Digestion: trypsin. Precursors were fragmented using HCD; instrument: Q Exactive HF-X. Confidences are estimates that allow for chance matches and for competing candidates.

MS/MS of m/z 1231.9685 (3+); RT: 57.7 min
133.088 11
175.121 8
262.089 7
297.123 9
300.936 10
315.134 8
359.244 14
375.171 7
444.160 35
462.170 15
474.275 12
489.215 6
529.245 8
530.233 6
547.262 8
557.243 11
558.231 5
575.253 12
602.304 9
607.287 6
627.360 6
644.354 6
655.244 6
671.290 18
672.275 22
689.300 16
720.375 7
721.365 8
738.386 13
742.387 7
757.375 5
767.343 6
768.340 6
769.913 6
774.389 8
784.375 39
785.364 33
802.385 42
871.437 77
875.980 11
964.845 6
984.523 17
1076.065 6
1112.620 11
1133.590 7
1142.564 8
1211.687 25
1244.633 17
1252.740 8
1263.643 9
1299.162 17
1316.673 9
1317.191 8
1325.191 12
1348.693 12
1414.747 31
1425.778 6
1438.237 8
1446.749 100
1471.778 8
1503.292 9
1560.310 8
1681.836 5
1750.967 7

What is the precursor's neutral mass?
From (m/z − 1.00728) × 3 we get 3692.884 Da.

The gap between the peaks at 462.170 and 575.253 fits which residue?
The difference is 113.083, which corresponds to leucine or isoleucine (L/I), residue mass 113.084.

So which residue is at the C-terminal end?
It is arginine (R).

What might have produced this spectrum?
#1 EANM(+15.99)LNIPVVAM(+15.99)IDTNANPEVVDVKIPANDDAIR (0.99)

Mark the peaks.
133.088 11 n/a
175.121 8 y1
262.089 7 int(NM(+15.99))
297.123 9 b3-H2O
300.936 10 n/a
315.134 8 b3
359.244 14 y3
375.171 7 int(NM(+15.99)L)
444.160 35 b4-H2O
462.170 15 b4
474.275 12 y4
489.215 6 int(NM(+15.99)LN)
529.245 8 n/a
530.233 6 n/a
547.262 8 a5
557.243 11 b5-H2O
558.231 5 b5-NH3
575.253 12 b5
602.304 9 n/a
607.287 6 n/a
627.360 6 int(PVVAM(+15.99)I)
644.354 6 n/a
655.244 6 n/a
671.290 18 b6-H2O
672.275 22 b6-NH3
689.300 16 b6
720.375 7 n/a
721.365 8 n/a
738.386 13 b7-CH4SO
742.387 7 n/a
757.375 5 n/a
767.343 6 n/a
768.340 6 n/a
769.913 6 n/a
774.389 8 y7
784.375 39 b7-H2O
785.364 33 b7-NH3
802.385 42 b7
871.437 77 y8
875.980 11 y16^2+
964.845 6 n/a
984.523 17 y9
1076.065 6 y20^2+
1112.620 11 y10
1133.590 7 y21^2+
1142.564 8 n/a
1211.687 25 y11
1244.633 17 n/a
1252.740 8 n/a
1263.643 9 y23^2+
1299.162 17 y24^2+
1316.673 9 n/a
1317.191 8 n/a
1325.191 12 n/a
1348.693 12 y25^2+
1414.747 31 n/a
1425.778 6 y13
1438.237 8 y27-NH3^2+
1446.749 100 y27^2+
1471.778 8 n/a
1503.292 9 y28^2+
1560.310 8 y29^2+
1681.836 5 n/a
1750.967 7 y16

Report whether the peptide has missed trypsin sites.
1 found, after K25.

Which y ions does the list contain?
y1, y3, y4, y7, y8, y9, y10, y11, y13, y16, y20, y21, y23, y24, y25, y27, y28 and y29.